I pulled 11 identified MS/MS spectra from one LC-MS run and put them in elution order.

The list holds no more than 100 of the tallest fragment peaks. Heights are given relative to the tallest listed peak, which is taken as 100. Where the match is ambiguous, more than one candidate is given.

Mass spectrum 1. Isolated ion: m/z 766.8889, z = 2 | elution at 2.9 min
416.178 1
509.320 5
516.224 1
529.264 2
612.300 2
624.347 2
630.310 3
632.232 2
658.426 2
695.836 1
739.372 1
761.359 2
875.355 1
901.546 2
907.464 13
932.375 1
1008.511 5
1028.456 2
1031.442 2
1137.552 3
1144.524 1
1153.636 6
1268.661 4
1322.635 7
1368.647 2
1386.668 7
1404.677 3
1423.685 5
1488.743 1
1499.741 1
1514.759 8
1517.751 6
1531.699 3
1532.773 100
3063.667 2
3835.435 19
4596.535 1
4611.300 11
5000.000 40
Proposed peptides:
#1 TYDHDKDGVINKK	probable
PTMs: none; Bonds covered: 8 of 12
Fragment assignments:
516.224  b9++
632.232  b5
658.426  y6
875.355  b7
901.546  y8
932.375  b8
1031.442  b9
1144.524  b10
1153.636  y10
1268.661  y11
1368.647  b12-H2O
1386.668  b12
1532.773  precursor

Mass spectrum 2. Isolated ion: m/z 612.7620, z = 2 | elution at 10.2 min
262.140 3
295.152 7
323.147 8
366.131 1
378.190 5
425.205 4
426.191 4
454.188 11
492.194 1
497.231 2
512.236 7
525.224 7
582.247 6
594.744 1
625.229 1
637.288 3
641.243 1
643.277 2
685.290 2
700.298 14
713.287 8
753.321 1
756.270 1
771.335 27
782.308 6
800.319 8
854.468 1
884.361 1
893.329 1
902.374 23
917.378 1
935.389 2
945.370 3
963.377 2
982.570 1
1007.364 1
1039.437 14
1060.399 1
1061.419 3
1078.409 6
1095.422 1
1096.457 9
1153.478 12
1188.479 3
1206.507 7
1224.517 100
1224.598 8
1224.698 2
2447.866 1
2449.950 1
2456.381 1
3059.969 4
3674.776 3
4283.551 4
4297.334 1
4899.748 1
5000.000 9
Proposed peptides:
#1 AGGHMAGMSYDK	secure
PTMs: none; Bonds covered: 11 of 11
Fragment assignments:
262.140  y2
295.152  a4
323.147  b4
366.131  internal SYD
425.205  y3
426.191  a5
454.188  b5
497.231  a6
512.236  y4
525.224  b6
582.247  b7
643.277  y5
685.290  a8
700.298  y6
713.287  b8
753.321  y7-H2O
771.335  y7
782.308  b9-H2O
800.319  b9
884.361  y8-H2O
902.374  y8
935.389  a10
945.370  b10-H2O
963.377  b10
1039.437  y9
1060.399  b11-H2O
1078.409  b11
1096.457  y10
1153.478  y11
1224.517  precursor

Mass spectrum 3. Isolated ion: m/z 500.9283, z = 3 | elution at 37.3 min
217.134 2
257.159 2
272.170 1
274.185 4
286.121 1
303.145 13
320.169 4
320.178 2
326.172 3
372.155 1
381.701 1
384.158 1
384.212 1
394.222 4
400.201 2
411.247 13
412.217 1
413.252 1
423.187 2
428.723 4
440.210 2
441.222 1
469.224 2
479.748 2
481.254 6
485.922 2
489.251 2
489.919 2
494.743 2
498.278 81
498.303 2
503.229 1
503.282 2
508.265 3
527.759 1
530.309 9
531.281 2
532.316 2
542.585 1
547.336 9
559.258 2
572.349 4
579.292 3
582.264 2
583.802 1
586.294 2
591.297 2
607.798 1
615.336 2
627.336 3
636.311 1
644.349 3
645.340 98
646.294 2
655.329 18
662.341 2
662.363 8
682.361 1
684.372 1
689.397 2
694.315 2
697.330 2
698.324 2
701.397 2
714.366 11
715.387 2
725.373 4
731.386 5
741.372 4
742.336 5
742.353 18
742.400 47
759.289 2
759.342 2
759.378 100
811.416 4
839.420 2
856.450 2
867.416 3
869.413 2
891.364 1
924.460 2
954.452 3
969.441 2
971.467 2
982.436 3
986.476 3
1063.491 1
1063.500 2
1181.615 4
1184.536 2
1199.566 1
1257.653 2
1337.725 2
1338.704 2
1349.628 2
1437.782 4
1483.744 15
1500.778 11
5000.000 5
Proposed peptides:
#1 YRPLDNPFSHVR	secure
PTMs: none; Bonds covered: 9 of 11
Fragment assignments:
257.159  y2-NH3
274.185  y2
303.145  b2-NH3
320.169  b2
326.172  internal PLD
394.222  y3-NH3
400.201  b3-NH3
411.247  y3
428.723  b7++
481.254  y4-NH3
498.278  y4
530.309  b4
591.297  y10++
627.336  b5-H2O
645.340  b5
655.329  b11-NH3++
725.373  y6-NH3
731.386  a6
741.372  b6-H2O
742.353  b6-NH3
742.400  y6
759.378  b6
839.420  b7-NH3
856.450  y7
954.452  y8-NH3
971.467  y8
986.476  b8-NH3
1181.615  y10
1337.725  y11
1500.778  precursor

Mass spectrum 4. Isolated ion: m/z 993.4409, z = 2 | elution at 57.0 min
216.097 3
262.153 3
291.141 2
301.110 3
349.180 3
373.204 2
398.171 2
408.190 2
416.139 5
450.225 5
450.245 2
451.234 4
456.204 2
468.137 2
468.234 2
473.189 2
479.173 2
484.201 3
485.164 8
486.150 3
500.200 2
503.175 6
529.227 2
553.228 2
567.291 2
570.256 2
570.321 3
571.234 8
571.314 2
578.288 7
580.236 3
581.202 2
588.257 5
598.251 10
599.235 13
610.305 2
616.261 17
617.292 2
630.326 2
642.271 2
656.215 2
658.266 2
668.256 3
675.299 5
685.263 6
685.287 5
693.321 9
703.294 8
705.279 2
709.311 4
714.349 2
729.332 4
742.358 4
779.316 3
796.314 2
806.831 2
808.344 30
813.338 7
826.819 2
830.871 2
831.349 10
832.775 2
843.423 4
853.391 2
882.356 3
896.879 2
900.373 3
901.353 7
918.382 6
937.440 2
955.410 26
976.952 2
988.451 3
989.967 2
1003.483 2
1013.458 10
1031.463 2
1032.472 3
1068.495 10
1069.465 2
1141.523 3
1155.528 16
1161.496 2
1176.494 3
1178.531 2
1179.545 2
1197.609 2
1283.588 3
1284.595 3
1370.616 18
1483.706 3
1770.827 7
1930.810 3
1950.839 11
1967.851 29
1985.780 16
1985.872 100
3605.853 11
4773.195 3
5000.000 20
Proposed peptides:
#1 DGENSLSQSLFDDQTSSR	secure
PTMs: none; Bonds covered: 13 of 17
Fragment assignments:
216.097  internal SQ
262.153  y2
349.180  y3
416.139  b4
450.225  y4
485.164  b5-H2O
486.150  b5-NH3
503.175  b5
578.288  y5
598.251  b6-H2O
599.235  b6-NH3
616.261  b6
675.299  y6-H2O
685.287  b7-H2O
693.321  y6
703.294  b7
742.358  y13++
808.344  y7
813.338  b8-H2O
831.349  b8
900.373  b9-H2O
901.353  b9-NH3
918.382  b9
955.410  y8
1013.458  b10-H2O
1031.463  b10
1068.495  y9
1155.528  y10
1161.496  b11-NH3
1178.531  b11
1283.588  y11
1284.595  y11 isotope
1370.616  y12
1483.706  y13
1985.872  precursor

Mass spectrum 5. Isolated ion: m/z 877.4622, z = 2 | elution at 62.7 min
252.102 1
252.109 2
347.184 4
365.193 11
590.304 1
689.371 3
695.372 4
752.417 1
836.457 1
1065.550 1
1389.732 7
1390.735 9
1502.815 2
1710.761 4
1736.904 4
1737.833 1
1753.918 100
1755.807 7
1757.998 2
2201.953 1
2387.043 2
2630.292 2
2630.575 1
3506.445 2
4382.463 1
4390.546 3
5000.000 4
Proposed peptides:
#1 HNIPQVTQC(cam)IFALGR	probable
PTMs: carbamidomethylation on C9; Bonds covered: 4 of 14
Fragment assignments:
252.109  b2
347.184  b3-H2O
365.193  b3
590.304  b5
689.371  b6
695.372  y12++
1065.550  y9
1389.732  y12
1390.735  y12 isotope
1502.815  y13
1753.918  precursor

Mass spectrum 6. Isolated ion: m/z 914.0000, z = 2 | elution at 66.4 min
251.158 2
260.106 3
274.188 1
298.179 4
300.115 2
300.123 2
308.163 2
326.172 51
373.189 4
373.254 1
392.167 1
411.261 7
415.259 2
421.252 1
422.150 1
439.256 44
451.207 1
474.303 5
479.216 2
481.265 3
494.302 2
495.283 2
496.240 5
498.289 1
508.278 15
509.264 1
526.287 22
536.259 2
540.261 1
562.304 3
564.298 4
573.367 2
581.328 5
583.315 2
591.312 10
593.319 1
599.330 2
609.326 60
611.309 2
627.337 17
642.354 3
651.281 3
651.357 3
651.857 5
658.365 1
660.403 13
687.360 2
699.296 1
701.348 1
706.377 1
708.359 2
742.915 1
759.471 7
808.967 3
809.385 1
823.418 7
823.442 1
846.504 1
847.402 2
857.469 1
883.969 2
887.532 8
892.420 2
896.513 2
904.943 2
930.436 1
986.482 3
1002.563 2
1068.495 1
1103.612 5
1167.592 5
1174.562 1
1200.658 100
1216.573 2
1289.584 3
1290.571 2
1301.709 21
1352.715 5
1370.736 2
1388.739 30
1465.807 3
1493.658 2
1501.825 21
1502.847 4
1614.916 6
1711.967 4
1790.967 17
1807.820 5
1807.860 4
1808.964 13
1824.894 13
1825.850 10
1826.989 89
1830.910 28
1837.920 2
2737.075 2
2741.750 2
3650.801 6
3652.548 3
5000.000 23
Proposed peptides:
#1 (pyro)-QTLLSTVKKWSFMFK	probable
PTMs: cyclisation to pyroglutamate on the N-terminus; Bonds covered: 5 of 14
Fragment assignments:
298.179  a3
308.163  b3-H2O
326.172  b3
411.261  a4
439.256  b4
498.289  a5
508.278  b5-H2O
509.264  b5-NH3
526.287  b5
609.326  b6-H2O
627.337  b6
642.354  y10-H2O++
651.357  y10++
651.857  y10++ isotope
1200.658  y9
1301.709  y10
1370.736  y11-H2O
1388.739  y11
1501.825  y12
1614.916  y13
1826.989  precursor

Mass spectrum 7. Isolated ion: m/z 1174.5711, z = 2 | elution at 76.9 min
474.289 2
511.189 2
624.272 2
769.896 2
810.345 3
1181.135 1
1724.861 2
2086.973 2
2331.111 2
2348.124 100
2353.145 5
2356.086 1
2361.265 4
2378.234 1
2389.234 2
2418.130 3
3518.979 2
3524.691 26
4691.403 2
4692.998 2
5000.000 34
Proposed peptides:
#1 SMYEIWPNHQQMMVVLVDK	probable
PTMs: none; Bonds covered: 5 of 18
Fragment assignments:
474.289  y4
511.189  b4
624.272  b5
769.896  y13++
810.345  b6
1724.861  y14
2086.973  b17
2348.124  precursor

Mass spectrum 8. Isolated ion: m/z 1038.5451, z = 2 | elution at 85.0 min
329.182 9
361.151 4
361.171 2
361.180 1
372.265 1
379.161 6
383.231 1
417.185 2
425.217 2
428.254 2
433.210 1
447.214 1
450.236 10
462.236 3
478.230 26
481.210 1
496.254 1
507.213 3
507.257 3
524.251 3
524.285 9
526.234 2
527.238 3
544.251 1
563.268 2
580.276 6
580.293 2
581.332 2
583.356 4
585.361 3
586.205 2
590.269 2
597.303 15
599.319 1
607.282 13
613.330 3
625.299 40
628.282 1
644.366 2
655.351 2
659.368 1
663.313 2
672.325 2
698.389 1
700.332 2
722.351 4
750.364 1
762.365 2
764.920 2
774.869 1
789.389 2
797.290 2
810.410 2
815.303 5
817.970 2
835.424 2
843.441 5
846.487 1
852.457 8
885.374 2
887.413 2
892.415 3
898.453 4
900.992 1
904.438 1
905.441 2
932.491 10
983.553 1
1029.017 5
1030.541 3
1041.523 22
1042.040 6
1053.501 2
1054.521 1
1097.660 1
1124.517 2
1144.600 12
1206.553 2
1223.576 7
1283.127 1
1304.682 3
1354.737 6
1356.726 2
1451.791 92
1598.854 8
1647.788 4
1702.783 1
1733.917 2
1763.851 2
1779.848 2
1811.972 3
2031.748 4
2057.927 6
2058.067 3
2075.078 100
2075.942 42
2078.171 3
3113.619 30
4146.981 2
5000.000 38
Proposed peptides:
#1 YTNVFPPLPSSFLTDLHK	probable
PTMs: none; Bonds covered: 7 of 17
Fragment assignments:
361.151  b3-H2O
379.161  b3
450.236  a4
462.236  internal TNVF
478.230  b4
597.303  a5
607.282  b5-H2O
613.330  y5
625.299  b5
722.351  b6
932.491  b8
1144.600  y10
1354.737  y12
1451.791  y13
1598.854  y14
1811.972  y16

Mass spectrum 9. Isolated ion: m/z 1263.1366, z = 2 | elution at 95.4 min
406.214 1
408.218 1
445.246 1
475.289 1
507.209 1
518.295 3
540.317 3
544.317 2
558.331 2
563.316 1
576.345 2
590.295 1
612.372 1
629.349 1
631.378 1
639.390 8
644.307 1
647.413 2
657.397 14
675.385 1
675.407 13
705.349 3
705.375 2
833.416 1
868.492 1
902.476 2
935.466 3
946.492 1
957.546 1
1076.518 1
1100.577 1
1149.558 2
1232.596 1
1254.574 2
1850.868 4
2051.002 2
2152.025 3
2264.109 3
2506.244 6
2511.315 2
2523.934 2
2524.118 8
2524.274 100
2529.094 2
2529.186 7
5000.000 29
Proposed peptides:
#1 LFLTTVPNAFTGNDVTEWIMQK	probable
PTMs: none; Bonds covered: 9 of 21
Fragment assignments:
406.214  y3
475.289  b4
558.331  b5-H2O
576.345  b5
647.413  a6
657.397  b6-H2O
675.407  b6
705.375  y5
868.492  b8-H2O
935.466  y7
957.546  b9
1076.518  y19++
1149.558  y9
1850.868  y16
2051.002  y18
2152.025  y19

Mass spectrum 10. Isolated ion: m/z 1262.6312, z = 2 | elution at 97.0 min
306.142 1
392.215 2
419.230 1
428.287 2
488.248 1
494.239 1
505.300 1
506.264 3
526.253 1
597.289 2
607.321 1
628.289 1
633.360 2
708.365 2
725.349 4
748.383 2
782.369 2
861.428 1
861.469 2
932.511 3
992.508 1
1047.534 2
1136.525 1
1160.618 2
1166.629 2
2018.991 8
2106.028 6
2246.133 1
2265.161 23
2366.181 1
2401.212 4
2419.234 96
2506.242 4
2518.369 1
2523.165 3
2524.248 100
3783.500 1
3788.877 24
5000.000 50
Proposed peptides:
#1 TGFLSPFEEQEVLDALDQLGSTK	probable
PTMs: none; Bonds covered: 13 of 22
Fragment assignments:
306.142  b3
392.215  y4
419.230  b4
488.248  b5-H2O
505.300  y5
506.264  b5
633.360  y6
748.383  y7
861.469  y8
932.511  y9
1047.534  y10
1136.525  b10
1160.618  y11
2018.991  y18
2106.028  y19
2366.181  y21
2524.248  precursor

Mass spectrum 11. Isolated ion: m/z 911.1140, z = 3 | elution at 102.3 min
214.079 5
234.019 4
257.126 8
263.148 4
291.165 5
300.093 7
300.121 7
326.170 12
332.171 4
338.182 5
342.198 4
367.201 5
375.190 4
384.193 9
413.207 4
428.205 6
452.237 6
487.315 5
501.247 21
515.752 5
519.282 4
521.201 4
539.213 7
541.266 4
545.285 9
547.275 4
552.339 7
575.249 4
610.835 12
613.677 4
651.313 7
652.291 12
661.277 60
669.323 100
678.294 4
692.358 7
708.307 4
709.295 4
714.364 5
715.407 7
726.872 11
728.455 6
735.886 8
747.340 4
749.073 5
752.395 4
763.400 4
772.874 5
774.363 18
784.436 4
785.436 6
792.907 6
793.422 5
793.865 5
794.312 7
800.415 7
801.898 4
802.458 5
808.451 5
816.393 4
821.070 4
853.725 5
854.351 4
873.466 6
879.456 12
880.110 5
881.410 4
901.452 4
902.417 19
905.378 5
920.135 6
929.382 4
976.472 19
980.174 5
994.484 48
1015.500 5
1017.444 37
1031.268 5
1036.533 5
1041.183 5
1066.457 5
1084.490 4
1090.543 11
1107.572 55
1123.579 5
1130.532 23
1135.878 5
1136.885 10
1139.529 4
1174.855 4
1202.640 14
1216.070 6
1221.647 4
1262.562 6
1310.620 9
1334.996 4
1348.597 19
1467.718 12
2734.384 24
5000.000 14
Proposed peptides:
#1 QQPSDIPIDIIYSMIDQIC(cam)YYR	secure
PTMs: carbamidomethylation on C19; Bonds covered: 13 of 21
Fragment assignments:
257.126  b2
300.121  internal PSD
326.170  internal DIP
338.182  y2
413.207  internal PSDI
501.247  y3
539.213  b5-NH3
552.339  internal PIDII
651.313  b6-H2O
652.291  b6-NH3
661.277  y4
669.323  b6
715.407  internal PIDIIY
747.340  y11-H2O++
774.363  y5
879.456  b8
902.417  y6
976.472  b9-H2O
994.484  b9
1017.444  y7
1090.543  b10-NH3
1107.572  b10
1130.532  y8
1202.640  b11-H2O
1348.597  y10

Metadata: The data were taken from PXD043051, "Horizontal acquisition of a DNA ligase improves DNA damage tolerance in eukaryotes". The sample was obtained from Adineta vaga. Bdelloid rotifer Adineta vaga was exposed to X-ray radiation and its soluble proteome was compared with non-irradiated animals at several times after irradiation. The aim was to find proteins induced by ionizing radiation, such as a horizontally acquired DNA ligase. Experimental condition: material: whole animal soluble protein extract. Cleaved with trypsin. MS/MS acquired on timsTOF Pro.